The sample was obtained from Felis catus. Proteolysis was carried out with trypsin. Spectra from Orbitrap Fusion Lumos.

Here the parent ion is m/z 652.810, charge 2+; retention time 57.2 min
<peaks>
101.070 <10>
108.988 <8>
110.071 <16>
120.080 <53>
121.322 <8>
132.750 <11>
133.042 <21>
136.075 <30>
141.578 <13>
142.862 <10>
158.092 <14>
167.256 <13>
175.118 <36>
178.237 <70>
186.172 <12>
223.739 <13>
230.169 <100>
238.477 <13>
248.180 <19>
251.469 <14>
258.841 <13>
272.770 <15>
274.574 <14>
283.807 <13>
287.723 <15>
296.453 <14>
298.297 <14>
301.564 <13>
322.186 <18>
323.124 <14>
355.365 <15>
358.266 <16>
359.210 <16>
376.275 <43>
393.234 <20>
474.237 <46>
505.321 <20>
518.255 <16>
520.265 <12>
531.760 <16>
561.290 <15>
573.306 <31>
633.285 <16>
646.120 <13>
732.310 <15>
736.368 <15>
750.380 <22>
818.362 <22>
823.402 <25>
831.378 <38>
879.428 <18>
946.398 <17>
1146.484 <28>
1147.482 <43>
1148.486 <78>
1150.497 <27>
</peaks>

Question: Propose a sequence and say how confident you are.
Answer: {"(+229.16)-EDVYSC(+57.02)FR": 0.99}

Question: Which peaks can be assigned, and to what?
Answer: 120.080 is immonium F, 133.042 is immonium C(cam), 136.075 is immonium Y, 158.092 is y1-NH3+, 175.118 is y1+, 230.169 is tag ion, 322.186 is y2+, 359.210 is b1+, 474.237 is b2+, 573.306 is b3+, 732.310 is y5+, 736.368 is b4+, 823.402 is b5+, 831.378 is y6+, 946.398 is y7+
Another precursor seems to contribute: (+229.16)-GC(+57.02)ADGQFNEQNFVSR (3+), giving 518.255 is b3+, 633.285 is b4+, 818.362 is b6+, 879.428 is y7+